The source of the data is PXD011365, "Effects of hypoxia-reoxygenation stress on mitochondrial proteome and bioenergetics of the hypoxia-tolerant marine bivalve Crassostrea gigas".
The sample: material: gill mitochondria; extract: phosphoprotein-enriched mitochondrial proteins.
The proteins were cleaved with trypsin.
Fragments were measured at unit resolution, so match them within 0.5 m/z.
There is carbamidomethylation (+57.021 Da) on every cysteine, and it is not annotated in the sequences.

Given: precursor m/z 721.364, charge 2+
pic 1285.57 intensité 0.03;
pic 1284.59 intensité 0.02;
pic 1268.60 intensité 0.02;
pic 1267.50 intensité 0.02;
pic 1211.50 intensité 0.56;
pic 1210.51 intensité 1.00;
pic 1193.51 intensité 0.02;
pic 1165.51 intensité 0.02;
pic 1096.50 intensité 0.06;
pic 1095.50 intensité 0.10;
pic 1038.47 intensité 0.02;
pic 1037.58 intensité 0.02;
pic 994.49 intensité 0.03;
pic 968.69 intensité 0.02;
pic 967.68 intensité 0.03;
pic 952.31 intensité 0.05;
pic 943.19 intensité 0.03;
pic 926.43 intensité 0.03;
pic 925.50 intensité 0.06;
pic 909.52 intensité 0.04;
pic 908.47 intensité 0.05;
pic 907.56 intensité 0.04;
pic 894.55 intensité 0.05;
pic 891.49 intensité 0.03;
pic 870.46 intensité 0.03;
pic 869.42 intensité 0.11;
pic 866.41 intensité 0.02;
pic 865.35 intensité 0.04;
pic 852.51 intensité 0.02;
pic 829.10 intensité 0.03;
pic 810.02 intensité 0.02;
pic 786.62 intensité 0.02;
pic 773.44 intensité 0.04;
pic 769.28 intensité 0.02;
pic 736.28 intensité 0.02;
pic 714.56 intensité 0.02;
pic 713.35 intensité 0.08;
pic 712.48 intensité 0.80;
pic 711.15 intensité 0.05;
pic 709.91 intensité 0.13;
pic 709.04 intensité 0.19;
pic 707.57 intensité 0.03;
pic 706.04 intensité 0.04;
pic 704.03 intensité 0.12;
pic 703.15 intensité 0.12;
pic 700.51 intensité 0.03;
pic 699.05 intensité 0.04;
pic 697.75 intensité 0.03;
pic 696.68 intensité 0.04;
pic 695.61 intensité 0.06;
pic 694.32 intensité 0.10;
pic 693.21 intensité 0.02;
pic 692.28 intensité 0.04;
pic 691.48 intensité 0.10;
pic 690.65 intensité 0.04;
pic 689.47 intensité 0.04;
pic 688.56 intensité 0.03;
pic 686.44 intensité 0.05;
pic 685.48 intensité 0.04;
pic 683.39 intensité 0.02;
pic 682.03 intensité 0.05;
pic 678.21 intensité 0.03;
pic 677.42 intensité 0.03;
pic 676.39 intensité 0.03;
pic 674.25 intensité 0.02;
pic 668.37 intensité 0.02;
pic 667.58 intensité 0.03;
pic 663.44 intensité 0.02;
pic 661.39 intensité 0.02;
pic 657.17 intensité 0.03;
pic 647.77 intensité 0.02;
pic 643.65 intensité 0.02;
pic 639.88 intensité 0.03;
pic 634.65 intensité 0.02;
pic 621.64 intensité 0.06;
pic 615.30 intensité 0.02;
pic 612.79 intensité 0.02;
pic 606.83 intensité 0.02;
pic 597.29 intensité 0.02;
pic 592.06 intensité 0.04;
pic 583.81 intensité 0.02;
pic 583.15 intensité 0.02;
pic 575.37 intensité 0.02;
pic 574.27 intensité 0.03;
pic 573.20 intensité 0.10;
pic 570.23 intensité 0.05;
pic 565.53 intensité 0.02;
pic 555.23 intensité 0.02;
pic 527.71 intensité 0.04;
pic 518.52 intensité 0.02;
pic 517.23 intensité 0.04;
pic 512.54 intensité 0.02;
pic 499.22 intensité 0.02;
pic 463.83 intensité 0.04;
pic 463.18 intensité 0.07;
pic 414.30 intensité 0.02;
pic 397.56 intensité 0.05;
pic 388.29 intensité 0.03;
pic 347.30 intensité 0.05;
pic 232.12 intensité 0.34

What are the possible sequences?
- MKQEPVRPEDGR (0.99)

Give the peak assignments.
573.20	y5
925.50	y8
388.29	b3
517.23	b4
869.42	b7
1095.50	b9
1210.51	b10
1267.50	b11
908.47	y8-NH3
1165.51	y10-NH3
499.22	b4-H2O
597.29	b5-NH3
852.51	b7-NH3
1193.51	b10-NH3
232.12	y2 or a2
712.48	prec-H2O 2+
574.27	y5 isotope
870.46	b7 isotope
926.43	y8 isotope
1096.50	b9 isotope
1211.50	b10 isotope
1268.60	b11 isotope